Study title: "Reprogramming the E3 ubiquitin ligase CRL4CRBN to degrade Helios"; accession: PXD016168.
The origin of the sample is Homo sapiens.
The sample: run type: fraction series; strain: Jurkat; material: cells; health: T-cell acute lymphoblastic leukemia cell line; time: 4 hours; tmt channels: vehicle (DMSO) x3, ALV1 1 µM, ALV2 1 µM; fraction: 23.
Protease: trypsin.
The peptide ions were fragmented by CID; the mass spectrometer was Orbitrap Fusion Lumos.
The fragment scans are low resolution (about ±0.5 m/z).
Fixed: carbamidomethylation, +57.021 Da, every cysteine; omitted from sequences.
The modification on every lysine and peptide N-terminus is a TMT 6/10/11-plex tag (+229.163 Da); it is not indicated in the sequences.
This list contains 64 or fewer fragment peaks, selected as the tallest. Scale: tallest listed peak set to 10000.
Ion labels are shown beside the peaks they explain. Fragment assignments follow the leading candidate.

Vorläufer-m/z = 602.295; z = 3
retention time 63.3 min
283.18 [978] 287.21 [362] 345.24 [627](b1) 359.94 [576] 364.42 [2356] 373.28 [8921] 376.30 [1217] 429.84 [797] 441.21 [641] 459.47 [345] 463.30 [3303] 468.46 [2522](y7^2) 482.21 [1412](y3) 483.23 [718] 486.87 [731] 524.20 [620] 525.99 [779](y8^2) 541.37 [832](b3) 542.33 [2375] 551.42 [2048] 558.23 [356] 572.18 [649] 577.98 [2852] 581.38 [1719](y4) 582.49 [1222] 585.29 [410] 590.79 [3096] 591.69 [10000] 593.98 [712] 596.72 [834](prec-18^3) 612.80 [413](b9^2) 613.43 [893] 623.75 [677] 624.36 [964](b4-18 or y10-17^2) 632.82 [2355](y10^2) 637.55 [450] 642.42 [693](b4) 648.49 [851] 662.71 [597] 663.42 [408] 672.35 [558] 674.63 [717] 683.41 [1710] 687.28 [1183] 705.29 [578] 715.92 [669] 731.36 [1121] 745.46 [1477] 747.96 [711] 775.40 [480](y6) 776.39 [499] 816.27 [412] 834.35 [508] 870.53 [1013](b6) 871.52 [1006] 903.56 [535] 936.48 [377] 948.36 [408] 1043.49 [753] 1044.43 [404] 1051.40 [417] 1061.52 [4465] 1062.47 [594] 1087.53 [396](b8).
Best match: DPVTIDCGHVFCR
Conf.: 0.99
PTMs: only the fixed ones
Monoisotopic mass: 1803.8599 Da
Matched intensity: 18%
Cleavages seen: 9 of 12
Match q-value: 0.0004
Source protein: Tripartite motif-containing protein 26 (TRIM26, Q12899)
Position in protein: 25-37
Observed mass: 1803.863 Da